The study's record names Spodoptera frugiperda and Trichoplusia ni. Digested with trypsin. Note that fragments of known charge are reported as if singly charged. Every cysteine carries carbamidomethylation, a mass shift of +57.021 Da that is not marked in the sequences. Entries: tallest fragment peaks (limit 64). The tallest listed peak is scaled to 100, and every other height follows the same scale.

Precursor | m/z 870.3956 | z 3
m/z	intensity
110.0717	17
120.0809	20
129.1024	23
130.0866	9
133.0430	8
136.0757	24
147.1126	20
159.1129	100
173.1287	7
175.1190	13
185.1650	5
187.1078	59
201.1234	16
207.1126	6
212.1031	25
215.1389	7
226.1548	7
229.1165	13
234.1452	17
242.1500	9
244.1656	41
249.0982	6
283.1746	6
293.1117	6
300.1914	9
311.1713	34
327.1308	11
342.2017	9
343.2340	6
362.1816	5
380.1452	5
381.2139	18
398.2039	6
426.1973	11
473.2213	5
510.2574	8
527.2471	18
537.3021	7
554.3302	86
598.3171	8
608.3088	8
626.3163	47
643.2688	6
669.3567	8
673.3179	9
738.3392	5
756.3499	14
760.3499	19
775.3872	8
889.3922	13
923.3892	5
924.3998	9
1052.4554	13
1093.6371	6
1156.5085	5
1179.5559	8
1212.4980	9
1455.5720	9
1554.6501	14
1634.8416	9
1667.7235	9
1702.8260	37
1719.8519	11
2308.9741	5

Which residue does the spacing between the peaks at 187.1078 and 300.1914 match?
Observed difference: 113.0836. Matching residue: leucine or isoleucine (L/I). Residue mass: 113.0841.

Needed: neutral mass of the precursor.
2608.165 Da. Working: subtract the proton mass 1.00728 from the m/z, then multiply by 3.

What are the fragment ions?
159.11: a2
187.11: b2
626.32: b12-NH3(2+)
136.08: Imm-Y
129.10: y1-H2O
147.11: y1
120.08: Imm-F
760.35: y6
381.21: y3
234.15: y2
110.07: Imm-H
201.12: int IS
1554.65: y12
889.39: y7
1052.46: y8
1667.72: y13
130.09: y1-NH3
300.19: b3
1455.57: y11
673.32: y5
510.26: y4
133.04: Imm-C(cam)
173.13: int IS-CO
293.11: int YE
380.15: int YES

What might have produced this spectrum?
{"SVISTESTHLVNECYESYEFSK": "99%"}

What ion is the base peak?
Ion a2 is the peak at m/z 159.1129: the first 2 residues (SV), charge 1+, minus CO.

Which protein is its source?
Uncharacterized protein LOC118271185 isoform X1 (LOC118271185, A0A9R0D788, Spodoptera frugiperda), residues 538 to 559.

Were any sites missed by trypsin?
Missed cleavages: none.

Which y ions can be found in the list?
y1, y2, y3, y4, y5, y6, y7, y8, y11, y12 and y13.